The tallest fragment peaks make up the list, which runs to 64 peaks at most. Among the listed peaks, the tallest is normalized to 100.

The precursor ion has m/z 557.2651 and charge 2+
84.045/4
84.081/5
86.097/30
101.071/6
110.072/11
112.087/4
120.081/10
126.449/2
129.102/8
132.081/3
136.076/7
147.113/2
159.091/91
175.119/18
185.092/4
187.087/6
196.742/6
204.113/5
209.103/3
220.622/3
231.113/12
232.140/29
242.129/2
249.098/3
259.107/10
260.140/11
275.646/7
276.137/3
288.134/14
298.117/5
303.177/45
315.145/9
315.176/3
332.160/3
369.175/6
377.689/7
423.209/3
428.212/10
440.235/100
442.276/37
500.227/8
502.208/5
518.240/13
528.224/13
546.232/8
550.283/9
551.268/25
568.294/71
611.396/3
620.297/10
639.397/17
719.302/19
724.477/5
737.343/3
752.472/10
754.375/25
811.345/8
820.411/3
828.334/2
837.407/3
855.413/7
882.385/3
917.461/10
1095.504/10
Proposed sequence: (pyro)-QFTWQHAGR
How sure: 99%
Alternatives: n/a
Elemental formula: C51H68N16O13
Backbone bonds with an ion: 7 of 8
Organism: Sordaria macrospora
Order not fixed by the main ion series: Q1-F2
Fragment matches: 440.24 is y4; 159.09 is W immonium; 568.29 is y5; 303.18 is y3; 232.14 is y2; 754.38 is y6; 551.27 is y5-NH3; 175.12 is y1; 288.13 is int TW; 518.24 is a4; 528.22 is b4-H2O; 231.11 is a2; 110.07 is H immonium; 260.14 is int TW-CO; 428.21 is y7²⁺; 259.11 is b2; 120.08 is F immonium; 315.15 is int WQ; 546.23 is b4; 811.35 is b6; 377.69 is y6²⁺; 855.41 is y7; 369.18 is y6-NH3²⁺; 101.07 is Q immonium; 112.09 is R-NH3 immonium; 84.05 is a1; 220.62 is y4²⁺; 837.41 is y7-H2O; 276.14 is y5-NH3²⁺; 882.39 is b7; 423.21 is y4-NH3; 332.16 is a3; 737.34 is y6-NH3; 209.10 is int HA
Another precursor seems to contribute: LRQAVAIPSISSEAAR (3+), giving 620.30 is y6; 752.47 is b7; 820.41 is y8; 917.46 is y9

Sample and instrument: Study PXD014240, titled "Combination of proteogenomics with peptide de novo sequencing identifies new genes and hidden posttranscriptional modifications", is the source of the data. The material is from Sordaria macrospora. Protease used: trypsin.